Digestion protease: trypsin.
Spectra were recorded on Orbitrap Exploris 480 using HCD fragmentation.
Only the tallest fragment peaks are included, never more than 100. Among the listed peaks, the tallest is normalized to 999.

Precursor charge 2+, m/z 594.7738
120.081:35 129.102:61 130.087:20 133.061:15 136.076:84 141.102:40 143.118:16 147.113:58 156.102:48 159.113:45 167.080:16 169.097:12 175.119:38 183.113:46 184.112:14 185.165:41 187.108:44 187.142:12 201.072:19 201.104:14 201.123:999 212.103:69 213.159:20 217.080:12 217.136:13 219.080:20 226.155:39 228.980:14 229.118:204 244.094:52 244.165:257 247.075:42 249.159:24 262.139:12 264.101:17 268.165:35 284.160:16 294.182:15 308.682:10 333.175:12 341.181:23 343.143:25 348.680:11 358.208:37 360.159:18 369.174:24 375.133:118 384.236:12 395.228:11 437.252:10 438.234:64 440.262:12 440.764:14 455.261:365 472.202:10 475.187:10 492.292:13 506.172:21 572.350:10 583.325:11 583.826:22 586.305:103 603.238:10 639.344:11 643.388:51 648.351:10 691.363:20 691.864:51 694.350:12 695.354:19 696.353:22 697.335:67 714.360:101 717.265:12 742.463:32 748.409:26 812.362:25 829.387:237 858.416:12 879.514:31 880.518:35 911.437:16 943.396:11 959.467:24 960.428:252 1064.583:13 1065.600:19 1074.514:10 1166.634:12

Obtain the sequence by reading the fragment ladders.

With m/z 594.7738 and charge 2+, the precursor has a neutral mass of 1187.533 Da.

y-ion series, C-terminus onward, starting at 19.018 (water plus a proton):
y1 147.113: +128.095 = K
y2 244.165: +97.052 = P
y3 358.208: +114.043 = N
y4 455.261: +97.053 = P
y5 586.305: +131.044 = M
y6 714.360: +128.055 = Q
y7 829.387: +115.027 = D
y8 960.428: +131.041 = M
The gap from the last y ion to the whole peptide (MH+) is 228.11, which corresponds to possibly D + L/I, or E + V, or M + P

Series: b; read from: N-terminus; start: a proton (1.007):
b2 229.118: +228.111 = possibly D + L/I, or E + V, or M + P
b3 360.159: +131.041 = M
b4 475.187: +115.028 = D
b5 603.238: +128.051 = Q

Combined: {228.111}MDQMPNPK. These steps give only the mass of each gap.

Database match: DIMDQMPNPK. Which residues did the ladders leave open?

- DI: calculated 228.111, observed 228.111
Whole peptide: calculated 1187.531 Da, measured 1187.533.

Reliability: high
Identified fragments: 129.102 [y1-18], 130.087 [y1-17], 147.113 [y1], 201.123 [a2], 212.103 [internal PN], 219.080 [internal MD-28], 226.155 [y2-18], 229.118 [b2], 244.094 [internal DQ], 244.165 [y2], 247.075 [internal MD], 341.181 [y3-17], 343.143 [internal MPN], 358.208 [y3], 360.159 [b3], 375.133 [internal MDQ], 437.252 [y4-18], 438.234 [y4-17], 455.261 [y4], 472.202 [y8-17^2], 475.187 [b4], 506.172 [internal MDQM], 586.305 [y5], 603.238 [b5], 697.335 [y6-17], 714.360 [y6], 717.265 [b6-17], 812.362 [y7-17], 829.387 [y7], 943.396 [y8-17], 960.428 [y8]